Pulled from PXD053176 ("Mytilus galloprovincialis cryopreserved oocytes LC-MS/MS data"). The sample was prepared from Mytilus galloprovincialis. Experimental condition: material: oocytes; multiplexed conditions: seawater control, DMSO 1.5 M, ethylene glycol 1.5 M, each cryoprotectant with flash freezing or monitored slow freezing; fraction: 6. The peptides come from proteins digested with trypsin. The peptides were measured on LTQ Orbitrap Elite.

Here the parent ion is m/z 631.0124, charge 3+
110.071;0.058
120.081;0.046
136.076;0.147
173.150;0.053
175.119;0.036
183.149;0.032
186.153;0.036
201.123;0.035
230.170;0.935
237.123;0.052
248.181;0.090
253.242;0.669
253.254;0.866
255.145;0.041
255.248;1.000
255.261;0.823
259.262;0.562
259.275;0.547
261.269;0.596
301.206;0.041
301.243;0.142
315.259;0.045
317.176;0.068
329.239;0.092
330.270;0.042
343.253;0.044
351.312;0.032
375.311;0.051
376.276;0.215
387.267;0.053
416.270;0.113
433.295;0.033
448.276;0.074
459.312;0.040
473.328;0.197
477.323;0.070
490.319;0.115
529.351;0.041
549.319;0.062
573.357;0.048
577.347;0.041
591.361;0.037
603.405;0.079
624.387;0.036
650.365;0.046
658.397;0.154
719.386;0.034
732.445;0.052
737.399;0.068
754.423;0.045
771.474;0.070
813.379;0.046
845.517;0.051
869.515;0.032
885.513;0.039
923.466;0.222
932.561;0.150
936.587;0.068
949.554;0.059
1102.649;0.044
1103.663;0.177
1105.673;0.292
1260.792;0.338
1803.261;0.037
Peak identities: imm F at 120.081, imm Y at 136.076, cleaved tag at 230.170, b1+ at 301.206, y1+ at 376.276, b2+ at 448.276, y2-H2O+ at 459.312, y2+ at 477.323, b3+ at 549.319, y3-H2O+ at 573.357, y3+ at 591.361, b4+ at 650.365, b5-H2O+ at 719.386, b5+ at 737.399, y4+ at 754.423, b7+ at 923.466
Proposed sequence: (tmt)-AFTTSADITYNTK(tmt) (prob. 90%)
Modified residues: a TMT 6/10/11-plex tag on the N-terminus and a TMT 6/10/11-plex tag on K13
Calculated monoisotopic mass: 1890.0140 Da
Intensity explained: 20%
Bonds covered: 10 of 12
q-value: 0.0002
Precursor neutral mass: 1890.015 Da
Residues whose order the peaks leave open: A6-D7, I8-T9
Another precursor seems to contribute: (tmt)-VSLELGGK(tmt), 2+, precursor 630.90. Ions: b2+ at 416.270, y2+ at 433.295, y3+ at 490.319, b3+ at 529.351, y4+ at 603.405, b4+ at 658.397, y5+ at 732.445, b5+ at 771.474, y7+ at 932.561